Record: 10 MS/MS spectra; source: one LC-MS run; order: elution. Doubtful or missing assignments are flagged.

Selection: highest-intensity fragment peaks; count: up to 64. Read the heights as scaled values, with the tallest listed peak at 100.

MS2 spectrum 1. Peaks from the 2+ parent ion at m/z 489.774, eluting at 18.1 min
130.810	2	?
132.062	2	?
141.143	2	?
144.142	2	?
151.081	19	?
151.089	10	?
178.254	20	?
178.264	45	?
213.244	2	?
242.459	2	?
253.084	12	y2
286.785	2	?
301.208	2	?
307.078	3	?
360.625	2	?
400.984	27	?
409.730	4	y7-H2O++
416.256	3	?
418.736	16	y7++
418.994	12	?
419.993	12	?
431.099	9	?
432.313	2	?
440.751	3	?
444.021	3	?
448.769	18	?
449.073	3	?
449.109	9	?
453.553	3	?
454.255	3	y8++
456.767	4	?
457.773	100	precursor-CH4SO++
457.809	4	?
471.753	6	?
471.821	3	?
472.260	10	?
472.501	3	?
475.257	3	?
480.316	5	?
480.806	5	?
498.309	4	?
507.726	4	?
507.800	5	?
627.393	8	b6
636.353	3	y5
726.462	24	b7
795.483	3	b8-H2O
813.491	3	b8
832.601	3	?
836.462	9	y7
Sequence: AASLRKVSM[Oxidation] - confident, 99%
PTMs: oxidation on M9; Intensity explained: 40%; Cleavages seen: 6 of 8; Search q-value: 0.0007; Precursor neutral mass: 977.533 Da

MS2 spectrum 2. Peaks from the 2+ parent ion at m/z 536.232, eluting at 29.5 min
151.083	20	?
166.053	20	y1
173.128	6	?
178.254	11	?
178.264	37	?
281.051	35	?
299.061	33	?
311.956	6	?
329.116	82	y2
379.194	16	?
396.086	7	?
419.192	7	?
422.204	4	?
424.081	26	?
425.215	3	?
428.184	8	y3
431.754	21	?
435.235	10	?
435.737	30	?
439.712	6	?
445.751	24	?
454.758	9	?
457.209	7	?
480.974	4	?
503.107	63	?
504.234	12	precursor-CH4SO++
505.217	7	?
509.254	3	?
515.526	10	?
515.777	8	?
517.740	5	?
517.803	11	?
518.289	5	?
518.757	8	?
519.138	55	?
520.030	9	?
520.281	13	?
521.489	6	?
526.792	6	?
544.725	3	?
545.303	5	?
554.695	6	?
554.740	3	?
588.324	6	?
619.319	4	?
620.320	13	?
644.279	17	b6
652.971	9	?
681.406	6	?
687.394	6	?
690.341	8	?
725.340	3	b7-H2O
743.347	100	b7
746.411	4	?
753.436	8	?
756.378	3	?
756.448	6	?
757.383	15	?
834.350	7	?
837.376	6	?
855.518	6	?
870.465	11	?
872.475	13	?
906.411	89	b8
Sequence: FSHGSQVYM[Oxidation] - fairly confident, 90%
PTMs: oxidation on M9; Intensity explained: 33%; Cleavages seen: 3 of 8; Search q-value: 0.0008; Precursor neutral mass: 1070.449 Da
Probable second peptide in the scan: AQNAVRLHY [z=2] - 588.32: y4, 687.39: y5, 753.44: b7, 872.48: y7

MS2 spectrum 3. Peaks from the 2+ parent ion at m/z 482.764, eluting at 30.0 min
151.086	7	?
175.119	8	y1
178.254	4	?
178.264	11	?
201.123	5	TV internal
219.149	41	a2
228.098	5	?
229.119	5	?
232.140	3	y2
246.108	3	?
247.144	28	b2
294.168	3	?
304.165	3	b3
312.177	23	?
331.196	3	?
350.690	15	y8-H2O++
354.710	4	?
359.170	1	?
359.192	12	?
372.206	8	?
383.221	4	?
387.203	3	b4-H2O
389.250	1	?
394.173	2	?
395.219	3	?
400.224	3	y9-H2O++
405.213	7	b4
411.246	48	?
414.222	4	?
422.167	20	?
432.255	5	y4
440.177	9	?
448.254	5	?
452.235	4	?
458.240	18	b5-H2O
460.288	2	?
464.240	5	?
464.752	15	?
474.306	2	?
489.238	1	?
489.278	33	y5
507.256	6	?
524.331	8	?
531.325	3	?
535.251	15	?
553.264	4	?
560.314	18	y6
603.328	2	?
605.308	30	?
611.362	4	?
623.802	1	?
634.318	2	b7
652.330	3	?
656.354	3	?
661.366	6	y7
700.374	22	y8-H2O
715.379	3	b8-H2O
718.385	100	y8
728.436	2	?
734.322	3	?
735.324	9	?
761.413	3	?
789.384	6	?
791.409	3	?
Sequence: FVGTAGTVGR - confident, 99%
PTMs: none; Intensity explained: 50%; Cleavages seen: 8 of 9; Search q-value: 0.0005; Precursor neutral mass: 963.513 Da
Probable second peptide in the scan: MATEAARTL [z=2] - 389.25: y3, 460.29: y4, 531.33: y5, 761.41: y7

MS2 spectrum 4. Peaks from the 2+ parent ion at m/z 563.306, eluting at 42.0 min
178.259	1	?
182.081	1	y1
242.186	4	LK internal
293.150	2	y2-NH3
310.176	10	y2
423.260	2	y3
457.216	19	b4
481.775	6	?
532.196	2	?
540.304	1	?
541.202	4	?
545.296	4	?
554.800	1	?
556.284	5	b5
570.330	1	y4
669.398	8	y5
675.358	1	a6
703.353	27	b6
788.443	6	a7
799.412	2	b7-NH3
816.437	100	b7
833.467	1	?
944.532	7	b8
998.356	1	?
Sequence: RNADVFLKY - confident, 99%
PTMs: none; Intensity explained: 90%; Cleavages seen: 5 of 8; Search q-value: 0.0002; Precursor neutral mass: 1124.597 Da

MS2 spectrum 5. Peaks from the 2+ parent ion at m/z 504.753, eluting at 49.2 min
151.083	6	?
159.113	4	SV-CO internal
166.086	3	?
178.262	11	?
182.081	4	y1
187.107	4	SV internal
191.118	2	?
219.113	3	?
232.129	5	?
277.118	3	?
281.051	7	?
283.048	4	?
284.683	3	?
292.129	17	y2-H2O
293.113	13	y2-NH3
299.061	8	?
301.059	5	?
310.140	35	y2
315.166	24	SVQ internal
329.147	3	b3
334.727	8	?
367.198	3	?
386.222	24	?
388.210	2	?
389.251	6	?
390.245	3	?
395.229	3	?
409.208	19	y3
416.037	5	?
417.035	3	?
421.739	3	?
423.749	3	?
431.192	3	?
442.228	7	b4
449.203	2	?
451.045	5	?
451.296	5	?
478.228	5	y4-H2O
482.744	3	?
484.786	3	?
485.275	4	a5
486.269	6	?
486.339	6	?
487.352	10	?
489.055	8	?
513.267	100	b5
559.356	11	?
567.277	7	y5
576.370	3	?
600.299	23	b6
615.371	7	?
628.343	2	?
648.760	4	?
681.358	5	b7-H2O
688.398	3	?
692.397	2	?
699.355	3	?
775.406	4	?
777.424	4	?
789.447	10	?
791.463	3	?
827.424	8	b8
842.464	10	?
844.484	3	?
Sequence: AEQLASVQY - confident, 99%
PTMs: none; Intensity explained: 54%; Cleavages seen: 6 of 8; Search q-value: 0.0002; Precursor neutral mass: 1007.491 Da

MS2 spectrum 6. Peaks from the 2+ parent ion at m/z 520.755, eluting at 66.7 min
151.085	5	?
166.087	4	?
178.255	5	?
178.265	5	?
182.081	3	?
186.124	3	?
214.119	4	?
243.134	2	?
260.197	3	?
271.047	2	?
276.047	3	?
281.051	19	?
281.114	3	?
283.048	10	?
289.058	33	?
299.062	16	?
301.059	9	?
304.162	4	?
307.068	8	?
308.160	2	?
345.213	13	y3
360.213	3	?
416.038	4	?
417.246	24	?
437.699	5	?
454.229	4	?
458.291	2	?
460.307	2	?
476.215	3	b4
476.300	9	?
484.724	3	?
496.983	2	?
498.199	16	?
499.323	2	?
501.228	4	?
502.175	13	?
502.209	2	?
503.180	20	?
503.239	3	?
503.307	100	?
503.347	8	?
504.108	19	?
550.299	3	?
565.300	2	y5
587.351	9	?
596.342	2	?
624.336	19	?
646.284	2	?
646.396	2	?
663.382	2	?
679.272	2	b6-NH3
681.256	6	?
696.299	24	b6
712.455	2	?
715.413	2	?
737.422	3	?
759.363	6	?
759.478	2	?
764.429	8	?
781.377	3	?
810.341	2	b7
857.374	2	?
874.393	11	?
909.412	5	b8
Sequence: AEFQGYNVL - fairly confident, 90%
PTMs: none; Intensity explained: 10%; Cleavages seen: 4 of 8; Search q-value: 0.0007; Precursor neutral mass: 1039.495 Da

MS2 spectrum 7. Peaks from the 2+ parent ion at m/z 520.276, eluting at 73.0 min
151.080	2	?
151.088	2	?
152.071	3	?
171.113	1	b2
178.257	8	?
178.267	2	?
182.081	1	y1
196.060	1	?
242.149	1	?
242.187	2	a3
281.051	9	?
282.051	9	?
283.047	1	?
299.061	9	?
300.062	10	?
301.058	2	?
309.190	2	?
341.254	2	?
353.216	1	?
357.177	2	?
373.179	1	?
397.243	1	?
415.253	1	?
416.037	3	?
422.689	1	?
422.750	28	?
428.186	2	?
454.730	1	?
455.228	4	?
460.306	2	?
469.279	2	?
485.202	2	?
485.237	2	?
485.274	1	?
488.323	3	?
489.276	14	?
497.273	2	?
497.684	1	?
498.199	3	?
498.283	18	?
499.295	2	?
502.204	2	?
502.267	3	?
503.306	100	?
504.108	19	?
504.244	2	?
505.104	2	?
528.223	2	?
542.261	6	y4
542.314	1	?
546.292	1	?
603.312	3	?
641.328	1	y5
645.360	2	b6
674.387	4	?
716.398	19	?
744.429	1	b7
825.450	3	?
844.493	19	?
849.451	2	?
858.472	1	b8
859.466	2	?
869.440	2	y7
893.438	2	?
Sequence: AVVEVFVNY - fairly confident, 90%
PTMs: none; Intensity explained: 5%; Cleavages seen: 6 of 8; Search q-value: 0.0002; Precursor neutral mass: 1038.537 Da

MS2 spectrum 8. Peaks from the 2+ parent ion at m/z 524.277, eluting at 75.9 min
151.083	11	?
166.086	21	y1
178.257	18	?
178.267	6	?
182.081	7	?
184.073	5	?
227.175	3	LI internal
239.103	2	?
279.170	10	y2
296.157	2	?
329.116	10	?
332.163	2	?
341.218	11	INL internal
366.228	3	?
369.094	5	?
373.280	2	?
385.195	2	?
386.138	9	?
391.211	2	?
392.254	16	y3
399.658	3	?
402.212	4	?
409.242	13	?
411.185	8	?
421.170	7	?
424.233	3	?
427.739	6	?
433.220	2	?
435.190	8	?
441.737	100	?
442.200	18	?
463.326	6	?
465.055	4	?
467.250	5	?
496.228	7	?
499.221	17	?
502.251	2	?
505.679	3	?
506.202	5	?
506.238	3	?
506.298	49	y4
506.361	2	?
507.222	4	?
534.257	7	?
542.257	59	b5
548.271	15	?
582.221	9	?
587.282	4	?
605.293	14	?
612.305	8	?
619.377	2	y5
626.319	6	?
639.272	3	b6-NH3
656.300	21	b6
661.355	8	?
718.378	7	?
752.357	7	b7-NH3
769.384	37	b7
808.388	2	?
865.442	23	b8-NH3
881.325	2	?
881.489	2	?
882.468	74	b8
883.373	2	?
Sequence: AENNINLIF - leaning, 80%; alternatively SKDNPNLLF - doubtful, 15%
More than one sequence is compatible with the scan.
Precursor neutral mass: 1046.539 Da
Probable second peptide in the scan: SFAEIIM[Oxidation]GY [z=2] - 182.08: y1, 239.10: y2, 386.14: y3, 435.19: b4, 499.22: y4, 548.27: b5, 612.31: y5, 661.36: b6, 808.39: b7

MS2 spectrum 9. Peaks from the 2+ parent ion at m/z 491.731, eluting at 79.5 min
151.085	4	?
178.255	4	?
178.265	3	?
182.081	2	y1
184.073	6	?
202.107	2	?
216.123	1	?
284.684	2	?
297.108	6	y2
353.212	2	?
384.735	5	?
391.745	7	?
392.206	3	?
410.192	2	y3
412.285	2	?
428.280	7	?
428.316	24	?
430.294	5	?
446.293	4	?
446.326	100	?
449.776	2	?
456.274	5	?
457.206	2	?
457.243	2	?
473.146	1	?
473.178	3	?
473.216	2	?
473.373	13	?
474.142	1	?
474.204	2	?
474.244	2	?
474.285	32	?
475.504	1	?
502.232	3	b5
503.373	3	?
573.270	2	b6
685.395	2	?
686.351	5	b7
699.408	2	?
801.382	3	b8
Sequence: AVCEVALDY - fairly confident, 90%
PTMs: none; Intensity explained: 8%; Cleavages seen: 4 of 8; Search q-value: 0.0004; Precursor neutral mass: 981.447 Da

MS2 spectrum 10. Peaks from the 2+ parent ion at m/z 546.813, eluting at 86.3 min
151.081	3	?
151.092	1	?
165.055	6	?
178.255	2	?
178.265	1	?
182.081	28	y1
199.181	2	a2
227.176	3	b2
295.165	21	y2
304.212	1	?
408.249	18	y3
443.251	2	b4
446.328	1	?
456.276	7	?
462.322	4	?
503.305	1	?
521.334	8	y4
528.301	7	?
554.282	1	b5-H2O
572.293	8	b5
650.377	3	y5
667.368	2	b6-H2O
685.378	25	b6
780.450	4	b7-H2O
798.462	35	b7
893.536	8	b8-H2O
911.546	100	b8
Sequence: LLSEELLLY - confident, 99%
PTMs: none; Intensity explained: 89%; Cleavages seen: 6 of 8; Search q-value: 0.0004; Precursor neutral mass: 1091.611 Da

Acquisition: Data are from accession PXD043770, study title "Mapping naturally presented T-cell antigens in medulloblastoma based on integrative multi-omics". Species sampled: Homo sapiens. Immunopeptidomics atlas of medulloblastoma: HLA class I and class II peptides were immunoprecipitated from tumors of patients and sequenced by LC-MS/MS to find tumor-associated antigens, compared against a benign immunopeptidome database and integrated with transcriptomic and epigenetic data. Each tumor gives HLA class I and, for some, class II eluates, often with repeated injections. Sample conditions: material: brain tumor tissue; clinical group: medulloblastoma; extract: HLA class I immunoprecipitation (W6/32). These peptides were analyzed without prior protease digestion. Spectra from Orbitrap Fusion Lumos, fragmentation method CID.